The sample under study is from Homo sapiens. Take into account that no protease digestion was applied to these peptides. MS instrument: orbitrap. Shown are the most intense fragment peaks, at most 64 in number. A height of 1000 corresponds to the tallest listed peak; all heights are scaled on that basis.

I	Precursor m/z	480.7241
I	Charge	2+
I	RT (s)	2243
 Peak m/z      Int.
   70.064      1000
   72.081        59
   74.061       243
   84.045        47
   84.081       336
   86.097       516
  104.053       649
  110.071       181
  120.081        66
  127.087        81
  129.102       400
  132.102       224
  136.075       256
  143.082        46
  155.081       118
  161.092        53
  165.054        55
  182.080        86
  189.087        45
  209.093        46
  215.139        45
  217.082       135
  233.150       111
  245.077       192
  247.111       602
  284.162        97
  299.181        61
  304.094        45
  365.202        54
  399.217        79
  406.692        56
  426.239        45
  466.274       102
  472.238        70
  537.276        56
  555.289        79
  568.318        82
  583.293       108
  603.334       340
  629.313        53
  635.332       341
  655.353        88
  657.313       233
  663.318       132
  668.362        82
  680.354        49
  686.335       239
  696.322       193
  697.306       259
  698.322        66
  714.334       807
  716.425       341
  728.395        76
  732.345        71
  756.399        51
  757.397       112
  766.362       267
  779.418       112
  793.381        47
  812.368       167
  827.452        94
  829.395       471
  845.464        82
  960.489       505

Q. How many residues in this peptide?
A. Peptide length = 9 residues.

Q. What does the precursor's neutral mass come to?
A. From (m/z − 1.00728) × 2 we get 959.434 Da.

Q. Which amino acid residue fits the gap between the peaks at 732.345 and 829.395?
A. That is a gap of 97.050, so it matches proline (P) (residue mass 97.053).

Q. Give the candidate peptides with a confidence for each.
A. MPRTGNGPM (near certain)

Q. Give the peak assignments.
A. 70.064 imm P, 714.334 b7+, 104.053 imm M, 247.111 y2+, 829.395 y8+, 697.306 b7-NH3+, 74.061 imm T, 686.335 a7+, 657.313 b6+, 696.322 b7-H2O+, 812.368 y8-NH3+, 583.293 internal-PRTGNG, 732.345 y7+, 406.692 y8-NH3++, 793.381 b8-H2O+

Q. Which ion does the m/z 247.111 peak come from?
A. The peak at m/z 247.111 belongs to y2+, i.e. the last 2 residues (PM), charge 1+.

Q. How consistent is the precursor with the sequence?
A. Expected m/z 480.7231; deviation +2.0 ppm.

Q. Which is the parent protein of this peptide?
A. Double-stranded RNA-binding protein Staufen homolog 1 (STAU1, O95793), residues 563 to 571.